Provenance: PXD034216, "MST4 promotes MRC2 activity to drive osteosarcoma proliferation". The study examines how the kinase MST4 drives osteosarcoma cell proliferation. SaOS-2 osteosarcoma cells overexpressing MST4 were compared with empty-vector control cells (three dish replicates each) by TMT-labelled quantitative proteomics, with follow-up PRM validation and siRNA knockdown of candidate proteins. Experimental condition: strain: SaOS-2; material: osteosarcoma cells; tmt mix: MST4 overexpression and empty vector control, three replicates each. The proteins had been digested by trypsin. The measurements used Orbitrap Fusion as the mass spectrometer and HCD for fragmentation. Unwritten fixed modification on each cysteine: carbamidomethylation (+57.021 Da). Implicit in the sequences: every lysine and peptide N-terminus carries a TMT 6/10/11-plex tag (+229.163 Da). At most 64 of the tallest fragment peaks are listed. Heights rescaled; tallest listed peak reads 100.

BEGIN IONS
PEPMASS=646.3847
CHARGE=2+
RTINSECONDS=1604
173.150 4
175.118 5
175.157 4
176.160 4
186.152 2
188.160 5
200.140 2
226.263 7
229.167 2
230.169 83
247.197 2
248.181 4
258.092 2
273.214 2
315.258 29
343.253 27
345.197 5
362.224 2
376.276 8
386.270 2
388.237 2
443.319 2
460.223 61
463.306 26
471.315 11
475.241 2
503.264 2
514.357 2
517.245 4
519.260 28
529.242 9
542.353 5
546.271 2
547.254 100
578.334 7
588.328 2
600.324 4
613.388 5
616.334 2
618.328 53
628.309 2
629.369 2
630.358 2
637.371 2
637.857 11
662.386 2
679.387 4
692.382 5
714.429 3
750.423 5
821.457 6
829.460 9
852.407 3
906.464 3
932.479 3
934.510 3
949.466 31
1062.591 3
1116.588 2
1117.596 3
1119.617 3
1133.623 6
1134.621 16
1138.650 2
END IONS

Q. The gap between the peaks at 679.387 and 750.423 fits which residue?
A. Delta = 71.036; match: alanine (A) (residue mass 71.037).

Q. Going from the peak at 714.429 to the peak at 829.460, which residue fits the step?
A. The gap is 115.031, which matches aspartate (D), residue mass 115.027.

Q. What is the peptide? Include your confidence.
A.
#1 IQAATDSK (0.99)

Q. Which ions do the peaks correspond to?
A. cleaved tag (230.169); a_1+ (315.258); b_1+ (343.253); y_1+ (376.276); a_2+ (443.319); y_2+ (463.306); b_2+ (471.315); a_3+ (514.357); b_3+ (542.353); y_3+ (578.334); b_4+ (613.388); p-H2O++ (637.371); y_4+ (679.387); b_5+ (714.429); y_5+ (750.423); y_6+ (821.457); b_6+ (829.460); y_7-NH3+ (932.479)